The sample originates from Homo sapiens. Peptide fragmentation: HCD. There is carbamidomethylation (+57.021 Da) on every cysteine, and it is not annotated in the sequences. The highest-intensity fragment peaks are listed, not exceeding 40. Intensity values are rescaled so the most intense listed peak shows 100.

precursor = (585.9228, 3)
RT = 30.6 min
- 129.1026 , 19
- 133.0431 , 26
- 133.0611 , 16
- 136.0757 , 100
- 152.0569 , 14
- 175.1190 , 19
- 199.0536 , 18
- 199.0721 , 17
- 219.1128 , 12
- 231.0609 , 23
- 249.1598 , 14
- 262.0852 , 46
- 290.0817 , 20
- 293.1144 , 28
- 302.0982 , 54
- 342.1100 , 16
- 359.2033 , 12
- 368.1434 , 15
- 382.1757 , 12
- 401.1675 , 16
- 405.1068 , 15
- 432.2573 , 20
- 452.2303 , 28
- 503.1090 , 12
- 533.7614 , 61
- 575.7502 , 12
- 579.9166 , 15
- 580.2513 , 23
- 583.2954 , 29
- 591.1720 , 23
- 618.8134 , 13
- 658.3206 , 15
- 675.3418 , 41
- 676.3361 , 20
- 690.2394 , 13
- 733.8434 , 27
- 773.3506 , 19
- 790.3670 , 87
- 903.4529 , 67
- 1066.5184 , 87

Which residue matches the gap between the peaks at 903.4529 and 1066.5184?
Difference 163.0655, in line with tyrosine (Y) (residue mass 163.0633).

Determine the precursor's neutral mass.
Computed: 1754.747 Da. Method: (m/z − 1.00728) × 3.

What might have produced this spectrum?
CEDDAVYLDNEKER (high)

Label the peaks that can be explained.
175.1190 = y1, 432.2573 = y3, 675.3418 = y5, 790.3670 = y6, 903.4529 = y7, 452.2303 = y7++, 1066.5184 = y8, 533.7614 = y8++, 583.2954 = y9++, 618.8134 = y10++, 733.8434 = y12++, 290.0817 = b2, 405.1068 = b3, 591.1720 = b5, 690.2394 = b6, 658.3206 = y5-NH3, 133.0431 = a1, 262.0852 = a2, 579.9166 = precursor-H2O+++, 580.2513 = precursor-NH3+++, 231.0609 = DD internal, 302.0982 = DDA internal, 401.1675 = DDAV internal, 136.0757 = Imm-Y

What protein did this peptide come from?
Coagulation factor XIII A chain (F13A1, P00488), residues 189 to 202.

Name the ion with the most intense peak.
Ion: Imm-Y. m/z: 136.0757. Corresponds to the immonium ion of tyrosine.

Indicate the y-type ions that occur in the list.
y1, y3, y5, y6, y7, y8, y9, y10 and y12.